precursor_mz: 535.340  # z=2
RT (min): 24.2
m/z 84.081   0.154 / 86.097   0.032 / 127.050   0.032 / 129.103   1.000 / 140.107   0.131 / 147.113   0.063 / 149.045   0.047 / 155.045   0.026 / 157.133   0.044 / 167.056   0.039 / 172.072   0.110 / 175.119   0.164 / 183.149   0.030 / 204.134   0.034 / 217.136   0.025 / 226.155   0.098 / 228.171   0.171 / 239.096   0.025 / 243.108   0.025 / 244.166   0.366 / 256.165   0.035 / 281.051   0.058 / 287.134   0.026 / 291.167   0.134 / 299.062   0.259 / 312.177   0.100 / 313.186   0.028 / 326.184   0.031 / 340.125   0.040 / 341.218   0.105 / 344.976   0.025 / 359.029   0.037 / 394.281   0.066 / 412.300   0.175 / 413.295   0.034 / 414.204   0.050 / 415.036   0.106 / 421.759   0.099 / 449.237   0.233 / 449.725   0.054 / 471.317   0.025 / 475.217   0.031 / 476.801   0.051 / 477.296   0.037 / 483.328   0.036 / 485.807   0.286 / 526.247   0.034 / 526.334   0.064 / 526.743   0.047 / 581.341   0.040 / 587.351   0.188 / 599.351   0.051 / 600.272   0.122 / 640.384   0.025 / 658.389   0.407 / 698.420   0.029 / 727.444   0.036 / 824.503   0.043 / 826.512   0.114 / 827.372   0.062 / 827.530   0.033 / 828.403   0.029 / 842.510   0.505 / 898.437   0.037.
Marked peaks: 147.11 [y1+], 244.17 [y2+], 587.35 [y6+], 658.39 [y7+], 842.51 [y8+], 421.76 [y8++], 485.81 [y9++], 228.17 [b2+], 483.33 [b4+], 698.42 [b7+], 826.51 [b8+], 129.10 [y1-H2O+], 226.16 [y2-H2O+], 640.38 [y7-H2O+], 824.50 [y8-H2O+], 476.80 [y9-H2O++], 477.30 [y9-NH3++], 394.28 [b3-H2O+], 526.33 [precursor-H2O++], 256.17 [internal-K(prop)A], 287.13 [internal-AGGT], 313.19 [internal-K(prop)AG], 84.08 [immonium K-NH3]
Top candidate: VKK(prop)AGGTKPK (good)
Molecular formula: C48H88N14O13; Intensity explained: 59%; Bond coverage: 7 of 9; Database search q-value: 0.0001; From protein: Histone H1.2 (H1-2, P16403); Location: 120-129; Observed mass: 1068.665 Da; Order not fixed by the main ion series: G5-T7

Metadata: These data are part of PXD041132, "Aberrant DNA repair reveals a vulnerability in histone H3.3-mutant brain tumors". Sample from Homo sapiens. Recorded for this sample: strain: U2OS; material: cells (histone gel bands from total extract). Enzyme: trypsin. How were the spectra acquired? On Q Exactive HF, using HCD.